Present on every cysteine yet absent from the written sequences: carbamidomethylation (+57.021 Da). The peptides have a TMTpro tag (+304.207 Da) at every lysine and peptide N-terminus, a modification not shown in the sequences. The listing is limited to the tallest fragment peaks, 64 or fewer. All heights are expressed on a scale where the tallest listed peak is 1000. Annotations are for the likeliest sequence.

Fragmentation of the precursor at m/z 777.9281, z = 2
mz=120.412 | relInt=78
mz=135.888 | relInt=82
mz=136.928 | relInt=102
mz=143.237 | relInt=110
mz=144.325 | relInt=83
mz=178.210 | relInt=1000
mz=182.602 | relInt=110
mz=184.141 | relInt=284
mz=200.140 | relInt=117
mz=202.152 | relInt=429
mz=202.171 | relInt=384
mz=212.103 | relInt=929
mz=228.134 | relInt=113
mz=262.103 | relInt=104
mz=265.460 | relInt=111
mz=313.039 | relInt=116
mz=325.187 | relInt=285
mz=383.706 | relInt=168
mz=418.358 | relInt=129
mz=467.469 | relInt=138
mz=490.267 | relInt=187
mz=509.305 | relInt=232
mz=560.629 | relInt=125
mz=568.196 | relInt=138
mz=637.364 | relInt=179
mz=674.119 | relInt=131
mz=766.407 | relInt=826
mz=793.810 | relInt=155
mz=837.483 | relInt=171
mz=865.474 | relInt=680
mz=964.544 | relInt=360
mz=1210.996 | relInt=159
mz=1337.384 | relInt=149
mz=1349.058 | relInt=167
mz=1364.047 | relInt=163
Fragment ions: 325.187 int PNI, 490.267 y4, 509.305 b2, 637.364 b3, 766.407 b4, 837.483 a5, 865.474 b5, 964.544 b6
Top hit: GFQEVVTPNIF (0.99)
PTMs: only the fixed ones
Chemical formula: C67[13C]7H112N14[15N]2O20
Calculated monoisotopic mass: 1553.8414 Da
Mass error: +0.1 ppm
Share of listed intensity explained: 34%
Bonds covered: 6 of 10
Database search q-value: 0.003
Cleavage: one end was not made by the enzyme
Order taken from the database: G1-F2, P8-F11

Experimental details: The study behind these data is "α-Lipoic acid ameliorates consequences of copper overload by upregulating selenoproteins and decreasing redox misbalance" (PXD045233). The sample derives from Mus musculus. The sample: strain: 3T3-L1; material: preadipocytes; method: TMTpro labelling, no fractionation. Enzymatic digestion was performed using trypsin. These are HCD spectra.